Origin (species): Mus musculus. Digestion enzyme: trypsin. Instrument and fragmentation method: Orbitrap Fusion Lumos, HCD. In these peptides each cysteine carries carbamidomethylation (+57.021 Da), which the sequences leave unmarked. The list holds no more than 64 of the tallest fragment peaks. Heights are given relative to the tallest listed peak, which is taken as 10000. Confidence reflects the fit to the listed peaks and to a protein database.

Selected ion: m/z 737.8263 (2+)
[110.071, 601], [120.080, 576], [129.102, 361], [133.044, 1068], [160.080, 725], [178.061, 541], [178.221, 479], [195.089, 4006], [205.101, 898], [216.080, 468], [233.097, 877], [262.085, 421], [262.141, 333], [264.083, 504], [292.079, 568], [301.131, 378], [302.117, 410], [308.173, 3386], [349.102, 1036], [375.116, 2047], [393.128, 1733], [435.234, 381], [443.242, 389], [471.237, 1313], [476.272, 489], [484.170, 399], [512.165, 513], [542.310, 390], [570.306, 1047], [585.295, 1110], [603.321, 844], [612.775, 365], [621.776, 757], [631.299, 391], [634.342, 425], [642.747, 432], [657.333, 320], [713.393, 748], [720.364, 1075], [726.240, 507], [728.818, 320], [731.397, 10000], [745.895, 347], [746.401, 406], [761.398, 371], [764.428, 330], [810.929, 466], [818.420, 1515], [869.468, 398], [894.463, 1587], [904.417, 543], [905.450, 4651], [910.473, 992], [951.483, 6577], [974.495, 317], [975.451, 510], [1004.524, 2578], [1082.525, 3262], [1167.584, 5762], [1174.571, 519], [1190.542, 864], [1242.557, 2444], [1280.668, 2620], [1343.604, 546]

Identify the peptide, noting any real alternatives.
- MTCMGYPGTTLDK - high

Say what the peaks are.
129.102 (y1-H2O); 133.044 (C(cam) immonium); 205.101 (a2); 233.097 (b2); 262.085 (internal TC); 262.141 (y2); 264.083 (internal CM-CO); 292.079 (internal CM); 349.102 (internal CMG); 375.116 (b3-H2O); 393.128 (b3); 476.272 (y4); 512.165 (internal CMGY); 585.295 (internal PGTTLD); 612.775 (y11-H2O++); 621.776 (y11++); 634.342 (y6); 713.393 (y7-H2O); 726.240 (b6-H2O); 728.818 (prec-H2O++); 731.397 (y7); 894.463 (y8); 951.483 (y9); 1082.525 (y10); 1242.557 (y11); 1343.604 (y12)
Another precursor seems to contribute: VWSQACLGACAPR/2 at m/z 738.35, with 631.299 (y6); 904.417 (y8); 975.451 (y9); 1190.542 (y11)